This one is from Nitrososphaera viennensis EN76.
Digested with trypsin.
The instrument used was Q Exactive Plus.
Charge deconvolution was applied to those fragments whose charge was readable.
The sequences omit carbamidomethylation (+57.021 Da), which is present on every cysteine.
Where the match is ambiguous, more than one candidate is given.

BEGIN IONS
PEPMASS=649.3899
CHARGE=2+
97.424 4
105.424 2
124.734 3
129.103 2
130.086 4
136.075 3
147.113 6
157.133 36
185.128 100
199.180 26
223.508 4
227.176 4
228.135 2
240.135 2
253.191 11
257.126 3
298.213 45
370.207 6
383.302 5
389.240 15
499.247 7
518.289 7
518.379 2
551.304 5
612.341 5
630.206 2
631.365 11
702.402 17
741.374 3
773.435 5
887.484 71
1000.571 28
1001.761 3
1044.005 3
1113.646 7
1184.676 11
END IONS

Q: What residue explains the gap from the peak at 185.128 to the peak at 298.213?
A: Between the peaks lies a gap of 113.085, matching leucine or isoleucine (L/I), for which the residue mass is 113.084.

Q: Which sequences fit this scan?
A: IALINAALEIEK
Confidence: secure
Also possible: none in contention

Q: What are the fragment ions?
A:
m/z 129.10: y1-H2O
m/z 130.09: y1-NH3
m/z 147.11: y1
m/z 157.13: a2
m/z 185.13: b2
m/z 199.18: int. LI-CO
m/z 227.18: int. LI
m/z 228.14: int. IN
m/z 257.13: int. NAA
m/z 298.21: b3
m/z 370.21: int. INAA
m/z 389.24: y3
m/z 631.37: y5
m/z 702.40: y6
m/z 773.44: y7
m/z 887.48: y8
m/z 1000.57: y9
m/z 1113.65: y10
m/z 1184.68: y11

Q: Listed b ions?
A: b2 and b3.